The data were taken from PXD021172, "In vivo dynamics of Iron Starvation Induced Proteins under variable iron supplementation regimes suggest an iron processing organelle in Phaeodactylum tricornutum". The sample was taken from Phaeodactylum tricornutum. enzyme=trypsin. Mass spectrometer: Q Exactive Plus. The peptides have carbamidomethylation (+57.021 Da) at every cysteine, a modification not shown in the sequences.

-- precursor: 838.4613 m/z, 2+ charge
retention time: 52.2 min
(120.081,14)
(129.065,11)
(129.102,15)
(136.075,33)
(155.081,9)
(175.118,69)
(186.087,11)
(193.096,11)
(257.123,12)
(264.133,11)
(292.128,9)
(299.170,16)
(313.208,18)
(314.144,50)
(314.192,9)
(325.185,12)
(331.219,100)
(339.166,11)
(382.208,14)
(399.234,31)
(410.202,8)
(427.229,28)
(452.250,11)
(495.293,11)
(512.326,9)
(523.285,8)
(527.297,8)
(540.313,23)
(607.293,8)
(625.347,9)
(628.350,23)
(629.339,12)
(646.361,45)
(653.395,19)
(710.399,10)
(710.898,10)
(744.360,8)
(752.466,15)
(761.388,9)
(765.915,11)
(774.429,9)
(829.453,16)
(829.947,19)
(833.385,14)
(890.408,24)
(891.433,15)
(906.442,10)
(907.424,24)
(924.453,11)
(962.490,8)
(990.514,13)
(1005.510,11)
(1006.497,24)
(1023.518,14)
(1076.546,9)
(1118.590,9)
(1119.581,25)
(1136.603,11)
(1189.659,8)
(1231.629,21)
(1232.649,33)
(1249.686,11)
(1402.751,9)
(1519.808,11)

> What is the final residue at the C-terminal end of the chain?
R (arginine).

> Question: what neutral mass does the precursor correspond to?
1674.908 Da, where the mass equals 2 times (m/z − 1.00728).

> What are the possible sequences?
{"GAQGILLVYDVTDRR": "99%"}

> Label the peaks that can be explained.
- y1, 175.118
- y2, 331.219
- y5, 646.361
- y6, 761.388
- y7, 924.453
- y8, 1023.518
- y9, 1136.603
- y10, 1249.686
- y10 2+, 625.347
- y12 2+, 710.399
- y13 2+, 774.429
- b2, 129.065
- b3, 257.123
- b4, 314.144
- b5, 427.229
- b6, 540.313
- b7, 653.395
- b8, 752.466
- y2-H2O, 313.208
- y2-NH3, 314.192
- y5-H2O, 628.350
- y5-NH3, 629.339
- y6-NH3, 744.360
- y7-H2O, 906.442
- y7-NH3, 907.424
- y8-H2O, 1005.510
- y8-NH3, 1006.497
- y9-H2O, 1118.590
- y9-NH3, 1119.581
- y10-NH3, 1232.649
- y13-NH3 2+, 765.915
- b5-NH3, 410.202
- b6-NH3, 523.285
- a5, 399.234
- precursor-H2O 2+, 829.453
- precursor-NH3 2+, 829.947
- int(QG), 186.087
- int(QGI), 299.170
- Y immonium, 136.075
- y12 2+ isotope, 710.898

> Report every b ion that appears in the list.
b2, b3, b4, b5, b6, b7 and b8.